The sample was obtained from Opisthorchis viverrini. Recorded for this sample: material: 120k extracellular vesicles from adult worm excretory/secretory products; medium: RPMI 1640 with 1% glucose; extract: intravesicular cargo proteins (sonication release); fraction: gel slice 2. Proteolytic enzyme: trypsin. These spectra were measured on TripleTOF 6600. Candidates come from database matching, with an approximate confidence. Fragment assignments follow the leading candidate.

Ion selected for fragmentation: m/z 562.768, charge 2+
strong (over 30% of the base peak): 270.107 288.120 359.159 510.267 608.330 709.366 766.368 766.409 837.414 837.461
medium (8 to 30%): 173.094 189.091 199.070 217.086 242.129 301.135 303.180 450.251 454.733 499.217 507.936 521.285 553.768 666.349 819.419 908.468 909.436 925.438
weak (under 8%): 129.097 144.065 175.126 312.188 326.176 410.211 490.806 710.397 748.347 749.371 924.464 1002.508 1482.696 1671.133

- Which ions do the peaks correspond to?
  175.126 is y1, 303.180 is y2, 450.251 is y3, 521.285 is y4, 608.330 is y5, 709.366 is y6, 766.368 is y7, 837.414 is y8, 908.468 is y9, 454.733 is y9 2+, 217.086 is b2, 288.120 is b3, 359.159 is b4, 749.371 is y7-NH3, 819.419 is y8-H2O, 410.211 is y8-H2O 2+, 199.070 is b2-H2O, 270.107 is b3-H2O, 499.217 is b6-H2O, 189.091 is a2, 553.768 is p-H2O 2+, 173.094 is int. TA

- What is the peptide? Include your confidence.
  DTAAGTSAFQR
ID confidence: confident, 99%

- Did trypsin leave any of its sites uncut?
  None present.

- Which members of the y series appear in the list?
  y1, y2, y3, y4, y5, y6, y7, y8 and y9.

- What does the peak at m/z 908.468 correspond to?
  Assignment for m/z 908.468: y9, i.e. the last 9 residues (AAGTSAFQR), charge 1+.